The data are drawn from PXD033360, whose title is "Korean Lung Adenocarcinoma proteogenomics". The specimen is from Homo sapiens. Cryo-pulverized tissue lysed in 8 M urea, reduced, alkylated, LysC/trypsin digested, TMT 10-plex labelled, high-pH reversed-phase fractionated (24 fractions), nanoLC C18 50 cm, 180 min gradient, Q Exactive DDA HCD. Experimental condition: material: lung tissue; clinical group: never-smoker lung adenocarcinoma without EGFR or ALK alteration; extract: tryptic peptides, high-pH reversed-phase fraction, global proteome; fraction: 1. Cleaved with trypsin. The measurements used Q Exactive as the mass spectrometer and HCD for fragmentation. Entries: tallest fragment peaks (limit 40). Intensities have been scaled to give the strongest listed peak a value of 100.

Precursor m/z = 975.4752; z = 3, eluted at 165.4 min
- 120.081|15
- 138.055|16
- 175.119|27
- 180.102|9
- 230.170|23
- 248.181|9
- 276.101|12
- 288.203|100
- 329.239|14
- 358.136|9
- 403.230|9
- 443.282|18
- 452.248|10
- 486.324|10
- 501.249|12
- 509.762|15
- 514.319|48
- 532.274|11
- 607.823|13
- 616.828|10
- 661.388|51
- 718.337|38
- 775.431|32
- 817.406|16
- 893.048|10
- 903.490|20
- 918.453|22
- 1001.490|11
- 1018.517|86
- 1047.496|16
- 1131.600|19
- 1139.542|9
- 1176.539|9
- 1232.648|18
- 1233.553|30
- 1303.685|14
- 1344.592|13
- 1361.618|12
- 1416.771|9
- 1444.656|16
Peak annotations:
- Imm-F, 120.081
- y1, 175.119
- tag ion, 230.170
- int. M[+15.9949]Q, 276.101
- y2, 288.203
- b1, 329.239
- int. NQD, 358.136
- y3, 403.230
- b2, 443.282
- a3, 486.324
- b3, 514.319
- y4, 532.274
- b4, 661.388
- y6, 718.337
- b5, 775.431
- y7, 817.406
- b6, 903.490
- y8, 918.453
- b7-NH3, 1001.490
- b7, 1018.517
- y9, 1047.496
- b8, 1131.600
- y10, 1176.539
- b9, 1232.648
- y11, 1233.553
- b10, 1303.685
- y12-NH3, 1344.592
- y12, 1361.618
- b11, 1416.771
- y13-CH4SO, 1444.656
Call: [+229.1629]-VNAFNQDITALM[+15.9949]QGEETVGEEDIR
ID confidence: 99%
Calculated monoisotopic mass: 2923.4072 Da
Error: -1.2 ppm
Share of listed intensity explained: 87%
Backbone bonds with an ion: 22 of 23
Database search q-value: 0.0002
Protein: Interferon-induced GTP-binding protein Mx1 (MX1, P20591)
Protein positions: 379-402
Order not shown by the fragments: G19-E20